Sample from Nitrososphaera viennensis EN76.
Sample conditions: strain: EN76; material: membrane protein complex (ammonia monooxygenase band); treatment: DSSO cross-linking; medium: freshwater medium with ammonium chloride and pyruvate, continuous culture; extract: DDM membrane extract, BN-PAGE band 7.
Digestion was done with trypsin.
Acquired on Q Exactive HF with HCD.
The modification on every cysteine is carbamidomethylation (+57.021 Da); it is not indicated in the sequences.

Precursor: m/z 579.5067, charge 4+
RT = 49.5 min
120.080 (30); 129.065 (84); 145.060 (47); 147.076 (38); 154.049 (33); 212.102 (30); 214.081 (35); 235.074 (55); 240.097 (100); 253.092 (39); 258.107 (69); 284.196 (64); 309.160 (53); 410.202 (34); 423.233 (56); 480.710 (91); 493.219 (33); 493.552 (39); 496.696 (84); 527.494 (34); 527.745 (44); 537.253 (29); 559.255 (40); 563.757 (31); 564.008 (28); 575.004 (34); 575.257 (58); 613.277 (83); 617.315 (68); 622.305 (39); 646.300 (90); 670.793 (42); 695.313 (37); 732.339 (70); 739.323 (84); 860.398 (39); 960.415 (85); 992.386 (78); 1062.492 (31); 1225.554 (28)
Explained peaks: 646.300: y16+++, 613.277: y10++, 732.339: y6, 617.315: y5, 575.257: y14+++, 423.233: y3, 235.074: internal SM[+15.9949], 309.160: y5++, 145.060: b2, 670.793: y11++, 253.092: internal HD, 860.398: y7, 493.552: y12+++ isotope, 695.313: y17+++, 214.081: b3-H2O, 575.004: parent-H2O++++, 493.219: y12+++, 1062.492: y9, 120.080: Imm-F, 1225.554: y10
Shortlist:
  GSSM[+15.9949]VNFVHDYTTQDGHTFR	high, 99%
Elemental formula: C99H143N29O34S | Monoisotopic mass: 2314.0073 Da | Explained intensity: 46% | Cleavages seen: 12 of 19 | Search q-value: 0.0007 | Protein: 30S ribosomal protein S3ae (rps3ae, A0A060HH27) | Location: 107-126 | Neutral mass: 2313.998 Da